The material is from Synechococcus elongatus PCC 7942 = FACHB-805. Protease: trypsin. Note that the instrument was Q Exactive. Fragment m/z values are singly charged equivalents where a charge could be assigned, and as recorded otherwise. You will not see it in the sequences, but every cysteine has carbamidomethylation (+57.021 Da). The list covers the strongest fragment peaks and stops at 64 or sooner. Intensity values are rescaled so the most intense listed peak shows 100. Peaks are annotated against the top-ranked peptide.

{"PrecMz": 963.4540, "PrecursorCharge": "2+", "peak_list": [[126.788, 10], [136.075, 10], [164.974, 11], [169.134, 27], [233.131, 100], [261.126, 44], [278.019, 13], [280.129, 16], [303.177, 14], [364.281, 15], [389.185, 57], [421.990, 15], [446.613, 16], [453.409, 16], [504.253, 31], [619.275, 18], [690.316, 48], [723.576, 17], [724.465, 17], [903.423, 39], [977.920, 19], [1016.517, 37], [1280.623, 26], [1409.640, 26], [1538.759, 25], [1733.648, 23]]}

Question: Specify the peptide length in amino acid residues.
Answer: 17 residues long.

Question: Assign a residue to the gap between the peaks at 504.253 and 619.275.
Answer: The gap is 115.022, which matches aspartate (D), residue mass 115.027.

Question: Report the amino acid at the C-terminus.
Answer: Arginine (R)

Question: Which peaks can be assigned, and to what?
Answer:
136.075	Y immonium
233.131	a(2)
261.126	b(2)
303.177	y(3)
389.185	b(3)
504.253	y(5)
619.275	y(6)
690.316	y(7)
903.423	y(9)
1016.517	y(10)
1280.623	y(12)
1409.640	y(13)

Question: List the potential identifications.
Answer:
1. M[Oxidation]IQQETYLNVADNSGAR (confidence 0.99)

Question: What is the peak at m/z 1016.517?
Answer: m/z 1016.517 is labelled y(10), which refers to the last 10 residues (LNVADNSGAR), charge 1+.

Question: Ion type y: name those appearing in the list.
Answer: y3, y5, y6, y7, y9, y10, y12 and y13.

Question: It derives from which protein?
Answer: Large ribosomal subunit protein uL14 (rplN, Q31L17), residues 1 to 17.